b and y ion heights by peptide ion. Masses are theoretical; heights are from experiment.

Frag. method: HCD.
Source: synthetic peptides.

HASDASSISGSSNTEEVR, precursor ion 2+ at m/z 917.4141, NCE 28
175.119	72	y1
209.103	999	b2
274.187	221	y2
403.230	63	y3
411.162	320	b4
482.199	333	b5
569.231	193	b6
656.263	104	b7
769.348	313	b8
856.380	205	b9
921.427	78	y8
978.449	315	y9
1065.481	825	y10
1178.565	78	y11
1265.597	253	y12
1352.629	243	y13
1423.666	102	y14
1625.725	287	y16

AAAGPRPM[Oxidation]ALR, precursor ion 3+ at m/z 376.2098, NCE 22
143.081	146	b2
175.119	9	y1
214.119	19	b3
262.651	1	b6++
271.140	8	b4
302.168	1	y5++
359.240	1	y3
380.218	1	y6++
428.745	120	y7++
457.255	291	y8++
492.774	999	y9++
506.276	2	y4
528.293	153	y10++
603.328	6	y5

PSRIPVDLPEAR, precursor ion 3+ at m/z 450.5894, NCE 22
185.092	267	b2
227.642	21	b4++
236.629	461	y4++
246.156	121	y2
276.169	117	b5++
293.171	71	y5++
325.703	229	b6++
375.199	57	y3
383.216	638	b7++
439.758	457	b8++
448.745	36	y8++
454.277	55	b4
472.251	999	y4
488.285	28	b9++
552.806	49	b10++
585.336	107	y5
626.854	161	y11++
650.398	46	b6
700.362	213	y6
765.425	359	b7
878.509	137	b8

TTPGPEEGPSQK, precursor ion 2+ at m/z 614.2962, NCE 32
147.113	19	y1
203.103	62	b2
275.171	7	y2
300.155	1	b3
357.177	2	b4
362.203	4	y3
436.211	149	y8++
459.256	16	y4
464.722	33	y9++
513.249	999	y10++
516.278	62	y5
563.772	15	y11++
583.272	44	b6
645.320	36	y6
769.336	1	b8
774.363	11	y7
871.416	55	y8
928.437	77	y9
1025.490	114	y10

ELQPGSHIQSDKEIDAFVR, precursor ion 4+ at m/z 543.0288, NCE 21
175.119	2	y1
243.134	25	b2
274.187	2	y2
371.193	18	b3
474.253	5	y12+++
489.274	3	y8++
492.293	8	y4
519.939	3	y13+++
525.267	3	b5
539.270	11	b10++
548.950	7	y14+++
567.957	52	y15+++
590.304	8	y10++
600.308	999	y16+++
607.320	8	y5
642.994	27	y17+++
710.875	2	y12++
720.404	4	y6
822.921	3	y14++
849.446	4	y7
851.431	2	y15++

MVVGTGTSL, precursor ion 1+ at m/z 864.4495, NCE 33
132.102	21	y1
219.134	326	y2
231.116	999	b2
320.182	100	y3
330.185	165	b3
377.203	55	y4
387.206	138	b4
478.251	88	y5
488.254	74	b5
535.272	137	y6
545.275	49	b6
634.341	132	y7
646.323	27	b7

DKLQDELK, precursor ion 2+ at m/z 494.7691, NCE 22
147.113	240	y1
244.129	437	b2
260.197	633	y2
357.213	199	b3
365.174	6	b6++
373.208	8	y6++
389.239	358	y3
437.256	882	y7++
485.272	110	b4
504.266	176	y4
600.299	360	b5
632.325	429	y5
729.341	322	b6
745.409	999	y6
842.425	142	b7

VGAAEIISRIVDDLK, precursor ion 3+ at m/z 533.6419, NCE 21
147.113	10	y1
157.097	147	b2
228.134	69	b3
260.197	126	y2
299.171	45	b4
375.224	42	y3
428.214	23	b5
429.756	3	y7++
449.261	44	b9++
473.272	21	y8++
490.251	10	y4
505.803	23	b10++
529.814	82	y9++
541.298	21	b6
555.338	18	b11++
586.356	104	y10++
589.319	21	y5
612.851	12	b12++
650.877	209	y11++
654.382	8	b7
670.364	80	b13++
686.396	287	y12++
702.403	23	y6
721.914	470	y13++
741.414	4	b8
750.425	999	y14++
897.515	4	b9
1010.599	8	b10

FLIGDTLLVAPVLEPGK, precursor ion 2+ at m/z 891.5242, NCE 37
147.113	114	y1
204.134	184	y2
261.160	586	b2
301.187	999	y3
430.230	125	y4
543.314	114	y5
647.340	120	b6
739.435	353	y7
810.472	254	y8
909.540	140	y9
1022.624	125	y10

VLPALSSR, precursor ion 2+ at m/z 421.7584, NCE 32
175.119	70	y1
213.160	104	b2
231.637	3	y4++
262.151	20	y2
315.682	686	y6++
349.183	155	y3
372.224	5	y7++
462.267	515	y4
533.304	625	y5
630.357	999	y6
743.441	14	y7

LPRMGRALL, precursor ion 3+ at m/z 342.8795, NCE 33
132.102	168	y1
211.144	999	b2
245.186	19	y2
356.208	62	b6++
391.726	30	b7++
408.747	36	y7++
448.268	18	b8++
457.274	729	y8++
529.346	36	y5
660.386	89	y6

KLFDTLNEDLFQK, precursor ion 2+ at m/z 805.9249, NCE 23
147.113	506	y1
242.186	582	b2
275.171	590	y2
389.255	315	b3
422.240	525	y3
504.282	999	b4
535.324	884	y4
538.767	84	b9++
595.309	118	b10++
605.329	224	b5
650.351	256	y5
668.843	80	b11++
718.413	408	b6
732.872	157	b12++
741.877	238	y12++
779.393	236	y6
832.456	132	b7
893.436	601	y7
961.499	186	b8
1006.520	319	y8
1076.526	642	b9
1107.568	773	y9
1189.610	479	b10
1222.595	485	y10
1336.678	485	b11
1369.663	962	y11
1464.737	281	b12
1482.747	479	y12